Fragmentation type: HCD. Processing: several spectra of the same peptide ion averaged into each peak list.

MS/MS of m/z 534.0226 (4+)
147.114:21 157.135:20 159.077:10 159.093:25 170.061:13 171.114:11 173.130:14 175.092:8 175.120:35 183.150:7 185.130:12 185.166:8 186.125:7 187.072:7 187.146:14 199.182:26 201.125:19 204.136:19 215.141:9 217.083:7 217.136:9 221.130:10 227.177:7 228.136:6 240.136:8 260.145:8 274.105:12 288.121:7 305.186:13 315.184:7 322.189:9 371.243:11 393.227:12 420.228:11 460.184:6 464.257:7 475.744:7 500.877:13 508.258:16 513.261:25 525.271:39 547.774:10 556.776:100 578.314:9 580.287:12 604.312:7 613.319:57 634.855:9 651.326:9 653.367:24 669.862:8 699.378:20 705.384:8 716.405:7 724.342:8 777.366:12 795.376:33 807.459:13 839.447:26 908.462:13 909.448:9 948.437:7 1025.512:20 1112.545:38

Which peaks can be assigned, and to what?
{"147.114": "y(1) +K", "204.136": "y(2) +G", "305.186": "y(3) +T", "525.271": "y(5) +GY", "653.367": "y(6) +K", "839.447": "y(7) +W", "420.228": "y(7)++", "1025.512": "y(9) +GE", "513.261": "y(9)++", "1112.545": "y(10) +S", "556.776": "y(10)++", "613.319": "y(11)++ +I", "669.862": "y(12)++ +I", "705.384": "y(13)++ +A", "260.145": "b(2) +MK", "508.258": "b(4) +TF", "724.342": "b(6) +SE", "795.376": "b(7) +A", "908.462": "b(8) +I", "186.125": "y(2)-H2O", "475.744": "y(8)-H2O++", "547.774": "y(10)-H2O++", "604.312": "y(11)-H2O++", "777.366": "b(7)-H2O", "157.135": "int. AI-CO", "159.077": "int. TG", "173.130": "int. IS-CO", "185.130": "int. AI", "187.072": "int. GE", "199.182": "int. II-CO", "201.125": "int. IS", "217.083": "int. SE", "227.177": "int. II", "274.105": "int. SGE", "288.121": "int. SEA", "315.184": "int. WK", "460.184": "int. SGEW", "464.257": "int. KTFS", "159.093": "immonium W"}

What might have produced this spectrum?
MKTFSEAIISGEWKGYTGK
Posterior probability: 0.99

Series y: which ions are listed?
y1, y2, y3, y5, y6, y7, y9, y10, y11, y12 and y13.

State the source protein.
Glucose-6-phosphate isomerase (pgi, P0A6T1), residues 127 to 145.